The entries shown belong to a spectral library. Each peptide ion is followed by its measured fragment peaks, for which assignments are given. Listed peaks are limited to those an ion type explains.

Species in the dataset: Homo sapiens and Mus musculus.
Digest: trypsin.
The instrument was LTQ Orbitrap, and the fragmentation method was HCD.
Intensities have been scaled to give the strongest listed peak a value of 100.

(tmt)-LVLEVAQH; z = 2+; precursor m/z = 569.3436
110.071 30 imm H
156.077 64 y1
200.102 1 internal-AQ
213.159 1 internal-VL
230.170 15 tag ion
243.134 2 internal-LE
266.124 5 y2-H2O
267.108 15 y2-NH3
284.135 1 y2
315.259 7 a1
338.145 2 y3-NH3
342.202 2 internal-VLE
343.254 22 b1
355.172 3 y3
414.327 4 a2
442.322 30 b2
527.411 3 a3
555.406 28 b3
560.831 1 p-NH3++
656.453 11 a4
684.448 100 b4
755.521 6 a5
783.516 40 b5
826.558 2 a6
854.553 24 b6
954.615 1 a7
982.610 4 b7
Assignment confidence: confident